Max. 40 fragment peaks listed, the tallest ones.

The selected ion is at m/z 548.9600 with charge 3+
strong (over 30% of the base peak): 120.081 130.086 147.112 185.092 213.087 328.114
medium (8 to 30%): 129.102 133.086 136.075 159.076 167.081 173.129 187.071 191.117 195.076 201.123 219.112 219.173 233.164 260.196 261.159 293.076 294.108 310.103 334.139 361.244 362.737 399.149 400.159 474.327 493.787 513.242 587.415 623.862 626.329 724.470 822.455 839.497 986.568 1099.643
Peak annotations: 147.112 y1 +K; 260.196 y2 +L; 361.244 y3 +T; 474.327 y4 +L; 587.415 y5 +L; 724.470 y6 +H; 362.737 y6(2+); 839.497 y7 +D; 986.568 y8 +F; 493.787 y8(2+); 1099.643 y9 +L; 623.862 y10(2+) +F; 213.087 b2 +DP; 328.114 b3 +N[Deamidated]; 399.149 b4 +A; 129.102 y1-H2O; 130.086 y1-NH3; 195.076 b2-H2O; 310.103 b3-H2O; 185.092 a2; 159.076 int. N[Deamidated]A-CO; 187.071 int. N[Deamidated]A; 191.117 int. AF-CO; 219.112 int. AF; 233.164 int. FL-CO; 261.159 int. FL; 334.139 int. N[Deamidated]AF; 400.159 int. FDH; 513.242 int. LFDH; 120.081 imm. F
Best match: DPN[Deamidated]AFLFDHLLTLK (fairly high, 90%)
Modifications: deamidation on N3
Theoretical neutral mass: 1643.8559 Da
Precursor error: +1.4 ppm
Share of listed intensity explained: 84%
Organism: Homo sapiens
Observed mass: 1643.858 Da
Order not fixed by the main ion series: D1-P2

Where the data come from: Source species: Homo sapiens. The peptides result from digestion with trypsin. Fragmentation technique: HCD.